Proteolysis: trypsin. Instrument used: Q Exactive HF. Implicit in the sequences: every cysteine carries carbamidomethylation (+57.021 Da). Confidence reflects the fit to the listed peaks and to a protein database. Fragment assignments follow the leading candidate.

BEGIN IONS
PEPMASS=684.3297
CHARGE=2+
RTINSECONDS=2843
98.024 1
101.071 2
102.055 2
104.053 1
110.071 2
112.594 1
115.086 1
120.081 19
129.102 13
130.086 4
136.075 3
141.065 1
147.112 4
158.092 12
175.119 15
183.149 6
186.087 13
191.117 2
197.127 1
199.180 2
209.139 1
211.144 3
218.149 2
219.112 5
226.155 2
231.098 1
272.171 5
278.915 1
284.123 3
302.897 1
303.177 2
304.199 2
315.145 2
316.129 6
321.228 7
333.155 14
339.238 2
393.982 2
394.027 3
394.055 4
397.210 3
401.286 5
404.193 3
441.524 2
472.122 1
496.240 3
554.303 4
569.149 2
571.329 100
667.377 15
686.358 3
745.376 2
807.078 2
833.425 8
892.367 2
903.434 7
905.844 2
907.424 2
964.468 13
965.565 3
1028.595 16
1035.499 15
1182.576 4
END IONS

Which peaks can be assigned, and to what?
imm. M at 104.053, imm. F at 120.081, a2 at 158.092, y1 at 175.119, b2 at 186.087, internal AF-CO at 191.117, internal AF at 219.112, b3-H2O at 315.145, b3-NH3 at 316.129, b3 at 333.155, b4 at 404.193, y5-NH3 at 554.303, y5 at 571.329, y6 at 686.358, y7 at 833.425, y8 at 964.468, y9 at 1035.499, y10 at 1182.576

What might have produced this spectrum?
NAFAMFDPGNKR
ID confidence: near certain